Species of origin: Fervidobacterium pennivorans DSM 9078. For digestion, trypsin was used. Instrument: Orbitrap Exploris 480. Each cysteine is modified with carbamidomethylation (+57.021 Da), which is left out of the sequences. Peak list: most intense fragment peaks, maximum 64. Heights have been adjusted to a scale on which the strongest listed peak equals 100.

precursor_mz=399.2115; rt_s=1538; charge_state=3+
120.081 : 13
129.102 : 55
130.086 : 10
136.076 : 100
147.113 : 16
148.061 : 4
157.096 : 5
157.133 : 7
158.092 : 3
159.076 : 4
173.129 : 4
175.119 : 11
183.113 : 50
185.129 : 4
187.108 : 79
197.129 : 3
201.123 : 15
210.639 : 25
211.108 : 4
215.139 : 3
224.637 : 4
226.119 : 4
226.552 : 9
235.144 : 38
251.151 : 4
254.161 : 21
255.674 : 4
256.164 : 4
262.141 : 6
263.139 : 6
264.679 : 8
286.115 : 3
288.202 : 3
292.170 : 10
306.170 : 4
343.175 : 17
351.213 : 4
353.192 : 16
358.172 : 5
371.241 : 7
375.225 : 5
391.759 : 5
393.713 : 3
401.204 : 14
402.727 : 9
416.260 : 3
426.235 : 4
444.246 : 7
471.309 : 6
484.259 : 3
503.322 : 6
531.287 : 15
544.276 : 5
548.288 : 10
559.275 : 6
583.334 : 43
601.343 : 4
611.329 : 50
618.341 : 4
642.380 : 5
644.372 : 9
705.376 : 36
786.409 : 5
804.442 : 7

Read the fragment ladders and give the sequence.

The precursor ion (m/z 399.2115, charge 3+) has a neutral mass of 1194.613 Da.

Take water plus a proton (19.018) as the start and read the y series from the C-terminus:
y1 147.113: +128.095 = K
y2 262.141: +115.028 = D
y3 375.225: +113.084 = L/I
y4 503.322: +128.097 = K
y5 618.341: +115.019 = D
y6 705.376: +87.035 = S
y7 804.442: +99.066 = V
End of the y ladder to MH+: 391.18 = an open gap

The steps fix {391.18}VSDKLDK, where a mass stands for residues that they leave open. L stands for leucine or isoleucine, which have the same mass.

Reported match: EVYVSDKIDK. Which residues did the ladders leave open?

391.18 = EVY (calculated 391.174)
Whole peptide: calculated 1194.613 Da, measured 1194.613.

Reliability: 99%
Peak annotations: 129.102 is y1-H2O+ | 130.086 is y1-NH3+ | 136.076 is immonium Y | 147.113 is y1+ | 201.123 is a2+ | 211.108 is b2-H2O+ | 262.141 is y2+ | 353.192 is y6++ | 375.225 is y3+ | 402.727 is y7++ | 444.246 is internal-SDKI | 484.259 is y8++ | 503.322 is y4+ | 618.341 is y5+ | 705.376 is y6+ | 804.442 is y7+